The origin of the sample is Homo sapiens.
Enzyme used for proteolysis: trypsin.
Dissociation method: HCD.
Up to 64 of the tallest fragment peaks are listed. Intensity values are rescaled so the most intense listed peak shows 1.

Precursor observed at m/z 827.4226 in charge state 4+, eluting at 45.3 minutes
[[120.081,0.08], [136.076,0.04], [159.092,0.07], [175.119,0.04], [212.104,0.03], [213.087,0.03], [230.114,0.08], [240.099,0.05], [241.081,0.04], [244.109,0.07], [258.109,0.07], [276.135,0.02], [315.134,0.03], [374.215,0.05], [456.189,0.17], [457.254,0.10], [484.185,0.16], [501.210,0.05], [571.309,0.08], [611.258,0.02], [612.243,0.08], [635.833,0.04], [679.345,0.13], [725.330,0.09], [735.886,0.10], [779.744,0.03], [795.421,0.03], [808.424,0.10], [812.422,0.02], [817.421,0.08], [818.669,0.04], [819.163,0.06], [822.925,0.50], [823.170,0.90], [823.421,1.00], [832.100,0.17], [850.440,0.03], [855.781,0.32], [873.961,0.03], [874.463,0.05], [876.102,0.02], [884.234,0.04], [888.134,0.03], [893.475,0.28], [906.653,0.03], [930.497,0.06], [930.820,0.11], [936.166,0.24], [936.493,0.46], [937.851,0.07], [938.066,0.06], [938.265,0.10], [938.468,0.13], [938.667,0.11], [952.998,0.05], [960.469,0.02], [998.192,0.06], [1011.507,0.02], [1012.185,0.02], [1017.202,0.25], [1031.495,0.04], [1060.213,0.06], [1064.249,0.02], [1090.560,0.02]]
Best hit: QEGWQLAASRFQGTLYLSEVETPNARAQR
Certainty: 99%
Error: +2.2 ppm | Explained intensity: 83% | Observed mass: 3305.661 Da
Peak labels:
[[120.081,0.08] = Imm-F, [136.076,0.04] = Imm-Y, [159.092,0.07] = Imm-W, [175.119,0.04] = y1, [212.104,0.03] = int PN, [213.087,0.03] = ?, [230.114,0.08] = a2, [240.099,0.05] = b2-H2O, [241.081,0.04] = b2-NH3, [244.109,0.07] = int GW, [258.109,0.07] = b2, [276.135,0.02] = int FQ, [315.134,0.03] = b3, [374.215,0.05] = y3, [456.189,0.17] = ?, [457.254,0.10] = y8(2+), [484.185,0.16] = b4-NH3, [501.210,0.05] = b4, [571.309,0.08] = y10(2+), [611.258,0.02] = b5-H2O, [612.243,0.08] = b5-NH3, [635.833,0.04] = y11(2+), [679.345,0.13] = y12(2+), [725.330,0.09] = b6-NH3, [735.886,0.10] = y13(2+), [779.744,0.03] = ?, [795.421,0.03] = y7-NH3, [808.424,0.10] = y21(3+), [812.422,0.02] = ?, [817.421,0.08] = y14(2+), [818.669,0.04] = ?, [819.163,0.06] = ?, [822.925,0.50] = parent-H2O(4+), [823.170,0.90] = parent-NH3(4+), [823.421,1.00] = parent-NH3(4+) isotope, [832.100,0.17] = y22(3+), [850.440,0.03] = ?, [855.781,0.32] = y23(3+), [873.961,0.03] = y15(2+), [874.463,0.05] = y15(2+) isotope, [876.102,0.02] = ?, [884.234,0.04] = ?, [888.134,0.03] = ?, [893.475,0.28] = y24(3+), [906.653,0.03] = ?, [930.497,0.06] = ?, [930.820,0.11] = ?, [936.166,0.24] = y25(3+), [936.493,0.46] = y25(3+) isotope, [937.851,0.07] = ?, [938.066,0.06] = ?, [938.265,0.10] = ?, [938.468,0.13] = ?, [938.667,0.11] = ?, [952.998,0.05] = y17(2+), [960.469,0.02] = ?, [998.192,0.06] = y26(3+), [1011.507,0.02] = ?, [1012.185,0.02] = ?, [1017.202,0.25] = y27(3+), [1031.495,0.04] = ?, [1060.213,0.06] = y28(3+), [1064.249,0.02] = ?, [1090.560,0.02] = y19(2+)]